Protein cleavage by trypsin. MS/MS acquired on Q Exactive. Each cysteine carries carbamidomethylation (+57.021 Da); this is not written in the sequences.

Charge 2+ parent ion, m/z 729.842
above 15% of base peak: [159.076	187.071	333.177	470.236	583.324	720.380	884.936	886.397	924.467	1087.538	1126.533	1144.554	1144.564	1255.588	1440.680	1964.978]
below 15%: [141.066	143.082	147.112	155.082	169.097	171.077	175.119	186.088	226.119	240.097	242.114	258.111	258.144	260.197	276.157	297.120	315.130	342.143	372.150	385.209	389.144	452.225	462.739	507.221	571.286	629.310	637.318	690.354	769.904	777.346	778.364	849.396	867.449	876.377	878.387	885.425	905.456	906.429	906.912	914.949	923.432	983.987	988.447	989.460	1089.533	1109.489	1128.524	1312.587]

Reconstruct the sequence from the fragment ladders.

The precursor, m/z 729.842 with charge state 2+, has neutral mass 1457.669 Da.

y series, read from the C-terminus, starting from water plus a proton (19.018):
y1 147.112: +128.094 = K
y2 276.157: +129.045 = E
y3 333.177: +57.020 = G
y4 470.236: +137.059 = H
y5 583.324: +113.088 = L/I
y6 720.380: +137.056 = H
y7 867.449: +147.069 = F
y8 924.467: +57.018 = G
y9 1087.538: +163.071 = Y
y10 1144.554: +57.016 = G
Beyond the last y ion, up to the whole peptide (MH+): 314.12 = a gap that could be Q + W

Starting from a proton (1.007), the b series reads from the N-terminus:
b? 187.071: +186.064 = a gap that could be W, or A + D, or E + G
b? 315.130: +128.059 = Q
b? 372.150: +57.020 = G
b? 876.377: +504.227 = a gap, not read here
b? 989.460: +113.083 = L/I
b? 1312.587: +323.127 = a gap that could be H + W
Step from the final b ion to the whole peptide (MH+ - H2O): 128.08 = K

Reading, N- to C-terminus: <gap 186.064>QGYGFHLHGEK (unresolved stretches are given as masses). Read L as L or I.

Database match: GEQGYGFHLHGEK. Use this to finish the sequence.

- GE: calculated 186.064, observed 186.064
The whole peptide comes to 1457.669 Da, against 1457.669 measured.

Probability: 0.99
Ion assignments: [(147.112, "y1"), (159.076, "a2"), (186.088, "internal QG"), (187.071, "b2"), (240.097, "internal EQ-H2O"), (258.111, "internal EQ"), (258.144, "y2-H2O"), (276.157, "y2"), (297.120, "b3-H2O"), (315.130, "b3"), (333.177, "y3"), (372.150, "b4"), (452.225, "y4-H2O"), (462.739, "y8++"), (470.236, "y4"), (583.324, "y5"), (720.380, "y6"), (867.449, "y7"), (876.377, "b8"), (924.467, "y8"), (989.460, "b9"), (1087.538, "y9"), (1109.489, "b10-NH3"), (1126.533, "y10-H2O"), (1144.554, "y10"), (1255.588, "y11-NH3"), (1312.587, "b12")]